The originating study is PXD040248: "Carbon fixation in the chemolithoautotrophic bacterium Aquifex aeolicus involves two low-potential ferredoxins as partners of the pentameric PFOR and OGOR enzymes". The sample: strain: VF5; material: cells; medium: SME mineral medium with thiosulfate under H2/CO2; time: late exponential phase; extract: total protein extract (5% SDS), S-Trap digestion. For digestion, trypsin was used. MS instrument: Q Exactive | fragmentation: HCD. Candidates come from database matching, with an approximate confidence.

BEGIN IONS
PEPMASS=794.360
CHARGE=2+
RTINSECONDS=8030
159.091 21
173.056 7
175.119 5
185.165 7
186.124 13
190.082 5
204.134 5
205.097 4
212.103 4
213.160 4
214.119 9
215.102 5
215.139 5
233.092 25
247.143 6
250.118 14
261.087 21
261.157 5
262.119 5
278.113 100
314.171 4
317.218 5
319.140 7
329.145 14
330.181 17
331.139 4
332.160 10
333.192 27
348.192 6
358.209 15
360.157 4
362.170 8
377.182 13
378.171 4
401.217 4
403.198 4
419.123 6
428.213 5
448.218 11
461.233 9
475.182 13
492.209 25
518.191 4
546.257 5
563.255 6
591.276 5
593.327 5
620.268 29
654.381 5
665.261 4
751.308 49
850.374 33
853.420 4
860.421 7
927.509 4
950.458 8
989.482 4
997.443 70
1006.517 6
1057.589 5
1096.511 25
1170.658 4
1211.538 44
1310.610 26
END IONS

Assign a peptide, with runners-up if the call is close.
- YNVDVFVMGDDWK: 99%

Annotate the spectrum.
159.091 (imm W) | 173.056 (int. GD) | 186.124 (int. NV-CO) | 214.119 (int. NV) | 215.102 (int. VD) | 247.143 (int. VF) | 250.118 (a2) | 261.087 (b2-NH3) | 278.113 (b2) | 314.171 (int. VDV) | 329.145 (int. NVD) | 333.192 (y2) | 360.157 (b3-NH3) | 362.170 (int. DVF) | 377.182 (b3) | 419.123 (int. MGDD) | 428.213 (int. NVDV) | 448.218 (y3) | 475.182 (b4-NH3) | 492.209 (b4) | 591.276 (b5) | 620.268 (y5) | 751.308 (y6) | 850.374 (y7) | 997.443 (y8) | 1096.511 (y9) | 1211.538 (y10) | 1310.610 (y11)